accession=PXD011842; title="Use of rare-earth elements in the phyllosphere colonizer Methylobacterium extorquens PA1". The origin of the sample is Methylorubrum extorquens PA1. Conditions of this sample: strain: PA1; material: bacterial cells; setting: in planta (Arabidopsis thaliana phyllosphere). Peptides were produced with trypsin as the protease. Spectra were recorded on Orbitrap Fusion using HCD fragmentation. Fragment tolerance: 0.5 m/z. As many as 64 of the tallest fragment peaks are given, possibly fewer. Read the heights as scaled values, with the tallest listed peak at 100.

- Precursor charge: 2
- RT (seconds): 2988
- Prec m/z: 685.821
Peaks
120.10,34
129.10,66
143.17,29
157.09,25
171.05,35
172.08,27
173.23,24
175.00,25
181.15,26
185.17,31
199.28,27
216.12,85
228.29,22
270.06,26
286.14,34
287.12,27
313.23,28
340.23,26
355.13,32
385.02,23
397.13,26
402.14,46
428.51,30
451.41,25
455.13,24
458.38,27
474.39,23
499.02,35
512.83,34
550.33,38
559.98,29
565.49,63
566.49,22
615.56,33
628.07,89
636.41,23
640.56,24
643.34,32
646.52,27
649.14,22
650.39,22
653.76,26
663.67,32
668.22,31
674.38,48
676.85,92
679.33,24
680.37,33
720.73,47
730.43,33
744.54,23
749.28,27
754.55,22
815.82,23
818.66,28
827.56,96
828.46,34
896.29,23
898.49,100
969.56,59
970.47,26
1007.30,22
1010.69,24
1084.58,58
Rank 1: TNADAAFDYVQR (confident)
Bonds covered: 8 of 11
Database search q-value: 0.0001
Matched peaks: y7 at 898.49, y6 at 827.56, parent-H2O++ at 676.85, b2 at 216.12, y4 at 565.49, y8 at 969.56, y9 at 1084.58, b4 or y3 at 402.14, y6 iso1 at 828.46, imm F at 120.10, y5 at 680.37, b2-NH3 at 199.28, b3-NH3 at 270.06, y8 iso1 at 970.47, y1 at 175.00, y1-H2O at 157.09, b5-H2O at 455.13, y4 iso1 at 566.49